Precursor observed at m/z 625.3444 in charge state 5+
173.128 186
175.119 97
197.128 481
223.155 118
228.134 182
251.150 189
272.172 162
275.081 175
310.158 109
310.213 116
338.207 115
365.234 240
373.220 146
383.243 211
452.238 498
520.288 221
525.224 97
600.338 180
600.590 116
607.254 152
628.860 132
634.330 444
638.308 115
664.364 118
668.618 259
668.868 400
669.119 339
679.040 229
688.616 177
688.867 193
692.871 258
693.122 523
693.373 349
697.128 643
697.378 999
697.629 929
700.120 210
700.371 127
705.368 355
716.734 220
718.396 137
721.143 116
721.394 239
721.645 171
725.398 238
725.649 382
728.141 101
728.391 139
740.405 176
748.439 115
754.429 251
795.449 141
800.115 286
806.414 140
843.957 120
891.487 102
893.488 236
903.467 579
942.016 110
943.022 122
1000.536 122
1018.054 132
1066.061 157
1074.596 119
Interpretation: (pyro)-QLLNC(cam)LHIITLYNRIKKDPTANFTPR
Confidence: 0.99
Calculated mass: 3121.6859 Da
Mass error: -0.1 ppm
Share of listed intensity explained: 31%
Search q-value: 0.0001
From protein: Glycogen phosphorylase (Glyp, Q9XTL9)
Observed mass: 3121.686 Da
Order not shown by the fragments: Q1-L3, N4-L6, T10-D18
Ion assignments:
173.128 186 n/a
175.119 97 y1
197.128 481 a2
223.155 118 n/a
228.134 182 n/a
251.150 189 n/a
272.172 162 y2
275.081 175 n/a
310.158 109 n/a
310.213 116 a3
338.207 115 b3
365.234 240 n/a
373.220 146 y3
383.243 211 n/a
452.238 498 y8^2+
520.288 221 y4
525.224 97 int(NC(cam)LH)
600.338 180 n/a
600.590 116 n/a
607.254 152 n/a
628.860 132 n/a
634.330 444 y5
638.308 115 n/a
664.364 118 n/a
668.618 259 n/a
668.868 400 n/a
669.119 339 n/a
679.040 229 y17^3+
688.616 177 n/a
688.867 193 n/a
692.871 258 n/a
693.122 523 n/a
693.373 349 n/a
697.128 643 n/a
697.378 999 n/a
697.629 929 n/a
700.120 210 n/a
700.371 127 n/a
705.368 355 y6
716.734 220 y18^3+
718.396 137 n/a
721.143 116 n/a
721.394 239 n/a
721.645 171 n/a
725.398 238 n/a
725.649 382 n/a
728.141 101 n/a
728.391 139 n/a
740.405 176 n/a
748.439 115 n/a
754.429 251 y19^3+
795.449 141 n/a
800.115 286 y20^3+
806.414 140 y7
843.957 120 n/a
891.487 102 n/a
893.488 236 n/a
903.467 579 y8
942.016 110 n/a
943.022 122 n/a
1000.536 122 n/a
1018.054 132 y17^2+
1066.061 157 n/a
1074.596 119 y18^2+

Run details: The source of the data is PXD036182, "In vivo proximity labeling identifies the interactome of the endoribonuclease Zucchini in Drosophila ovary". The sample originates from Drosophila melanogaster. Experimental condition: material: ovary; genotype: transgenic Zucchini-TurboID; treatment: bait: Zucchini-TurboID; extract: streptavidin-enriched biotinylated peptides. Digestion was done with trypsin. MS2 spectra: HCD, acquired on Orbitrap Eclipse.